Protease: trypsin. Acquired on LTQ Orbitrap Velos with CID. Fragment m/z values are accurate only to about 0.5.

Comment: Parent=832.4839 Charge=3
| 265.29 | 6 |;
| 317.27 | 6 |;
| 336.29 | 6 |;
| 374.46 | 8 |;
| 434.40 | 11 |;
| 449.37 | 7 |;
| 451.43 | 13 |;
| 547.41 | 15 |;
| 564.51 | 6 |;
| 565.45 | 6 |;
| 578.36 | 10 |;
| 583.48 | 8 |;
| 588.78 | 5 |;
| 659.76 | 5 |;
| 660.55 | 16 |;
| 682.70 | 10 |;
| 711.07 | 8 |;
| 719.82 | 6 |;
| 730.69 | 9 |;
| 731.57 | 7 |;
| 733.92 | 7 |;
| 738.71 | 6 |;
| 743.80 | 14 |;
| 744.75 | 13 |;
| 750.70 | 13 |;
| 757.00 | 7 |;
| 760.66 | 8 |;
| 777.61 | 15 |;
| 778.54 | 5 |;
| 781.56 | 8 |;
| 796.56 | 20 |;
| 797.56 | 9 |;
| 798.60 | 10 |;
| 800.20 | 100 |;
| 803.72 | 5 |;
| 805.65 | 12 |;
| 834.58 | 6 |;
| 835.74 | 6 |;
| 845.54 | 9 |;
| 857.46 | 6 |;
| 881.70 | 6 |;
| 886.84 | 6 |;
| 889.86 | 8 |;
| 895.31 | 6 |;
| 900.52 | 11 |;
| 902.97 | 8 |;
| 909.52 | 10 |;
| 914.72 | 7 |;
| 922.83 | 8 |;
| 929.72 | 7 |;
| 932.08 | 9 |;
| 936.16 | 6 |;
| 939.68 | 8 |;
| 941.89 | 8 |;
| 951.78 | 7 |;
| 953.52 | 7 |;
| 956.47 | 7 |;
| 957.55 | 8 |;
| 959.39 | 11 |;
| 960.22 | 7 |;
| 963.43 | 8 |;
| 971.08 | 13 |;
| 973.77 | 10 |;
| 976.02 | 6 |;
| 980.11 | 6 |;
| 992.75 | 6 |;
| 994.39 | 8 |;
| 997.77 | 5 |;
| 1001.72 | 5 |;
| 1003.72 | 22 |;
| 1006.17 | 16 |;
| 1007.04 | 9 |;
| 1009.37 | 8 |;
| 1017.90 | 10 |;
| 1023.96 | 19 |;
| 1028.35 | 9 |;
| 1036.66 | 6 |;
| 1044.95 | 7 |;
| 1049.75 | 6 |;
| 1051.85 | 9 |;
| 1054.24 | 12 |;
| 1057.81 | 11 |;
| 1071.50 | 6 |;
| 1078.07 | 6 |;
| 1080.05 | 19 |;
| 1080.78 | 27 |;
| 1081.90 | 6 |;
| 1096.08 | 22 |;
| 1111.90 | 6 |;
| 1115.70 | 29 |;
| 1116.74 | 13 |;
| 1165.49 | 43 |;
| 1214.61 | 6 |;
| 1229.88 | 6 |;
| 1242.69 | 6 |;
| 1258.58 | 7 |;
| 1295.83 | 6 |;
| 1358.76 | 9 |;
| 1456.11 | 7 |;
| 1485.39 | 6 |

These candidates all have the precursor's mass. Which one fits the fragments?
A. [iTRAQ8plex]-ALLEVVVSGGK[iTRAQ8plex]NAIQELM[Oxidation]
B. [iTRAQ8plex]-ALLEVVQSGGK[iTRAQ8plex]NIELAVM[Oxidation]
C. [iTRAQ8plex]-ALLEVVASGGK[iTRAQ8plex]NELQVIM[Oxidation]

Option: B; peptide: [iTRAQ8plex]-ALLEVVQSGGK[iTRAQ8plex]NIELAVM[Oxidation]. b and y ions matched in the spectrum: 11 for A, 18 for B and 4 for C.

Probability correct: 99%
Fragment assignments: {"1165.49": "b17^2+", "1080.78": "b15^2+", "1023.96": "b14^2+", "805.65": "y7", "959.39": "b13^2+", "1057.81": "b7", "578.36": "y5", "711.07": "y11-H2O^2+", "902.97": "b12^2+", "929.72": "b6", "1258.58": "b10", "449.37": "y4", "265.29": "y2", "719.82": "y11^2+", "336.29": "y3"}